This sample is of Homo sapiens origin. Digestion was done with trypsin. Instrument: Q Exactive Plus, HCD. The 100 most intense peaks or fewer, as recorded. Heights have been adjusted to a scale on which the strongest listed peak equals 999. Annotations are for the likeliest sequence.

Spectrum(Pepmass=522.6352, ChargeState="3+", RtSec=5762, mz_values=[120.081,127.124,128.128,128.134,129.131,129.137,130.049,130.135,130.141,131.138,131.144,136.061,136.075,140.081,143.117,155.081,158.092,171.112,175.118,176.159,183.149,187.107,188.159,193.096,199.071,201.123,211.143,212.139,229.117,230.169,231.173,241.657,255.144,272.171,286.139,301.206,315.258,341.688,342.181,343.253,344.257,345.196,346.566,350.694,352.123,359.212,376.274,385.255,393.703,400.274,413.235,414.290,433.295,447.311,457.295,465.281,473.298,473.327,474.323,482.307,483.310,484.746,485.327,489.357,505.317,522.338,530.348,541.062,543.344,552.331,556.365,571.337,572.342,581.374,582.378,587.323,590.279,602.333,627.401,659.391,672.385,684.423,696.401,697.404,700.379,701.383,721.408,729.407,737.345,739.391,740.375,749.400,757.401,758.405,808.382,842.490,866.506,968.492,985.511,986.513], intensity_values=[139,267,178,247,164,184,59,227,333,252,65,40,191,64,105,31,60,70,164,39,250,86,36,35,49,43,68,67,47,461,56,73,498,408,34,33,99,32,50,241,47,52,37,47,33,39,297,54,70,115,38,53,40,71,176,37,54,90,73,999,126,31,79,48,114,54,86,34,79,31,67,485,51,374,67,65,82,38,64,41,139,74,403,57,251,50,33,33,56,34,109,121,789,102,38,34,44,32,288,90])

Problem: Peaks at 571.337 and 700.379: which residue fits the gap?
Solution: The gap equals 129.042 and corresponds to glutamate (E), which has a residue mass of 129.043.

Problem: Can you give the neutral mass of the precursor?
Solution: 1564.884 Da, from (m/z − 1.00728) × 3.

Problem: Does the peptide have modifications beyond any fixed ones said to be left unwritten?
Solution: Yes, it carries a TMT 6/10/11-plex tag on the N-terminus.

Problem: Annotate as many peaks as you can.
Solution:
127.124	tag reporter
128.128	tag reporter
128.134	tag reporter
129.131	tag reporter
129.137	tag reporter
130.135	tag reporter
130.141	tag reporter
131.138	tag reporter
131.144	tag reporter
143.117	internal-GI-28
158.092	y1-17
171.112	internal-GI
175.118	y1
183.149	internal-PI-28
201.123	internal-ID-28
211.143	internal-PI
229.117	internal-ID
230.169	intact tag
231.173	intact tag M+1
241.657	y4^2+
255.144	y2-17
272.171	y2
286.139	internal-GID
315.258	a1
343.253	b1
344.257	b1 M+1
385.255	y3
400.274	b2
457.295	b3
465.281	y4-17
482.307	y4
483.310	y4 M+1
543.344	a4
571.337	b4
572.342	b4 M+1
581.374	y5
582.378	y5 M+1
672.385	a5
696.401	y6
697.404	y6 M+1
700.379	b5
701.383	b5 M+1
729.407	a6
739.391	b6-18
740.375	b6-17
757.401	b6
758.405	b6 M+1
866.506	y8
968.492	b8-17
985.511	b8
986.513	b8 M+1

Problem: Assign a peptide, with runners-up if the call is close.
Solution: [TMT6plex]-IGGNEGIDVPIPR, probability 0.99

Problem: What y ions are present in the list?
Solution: y1, y2, y3, y4, y5, y6 and y8.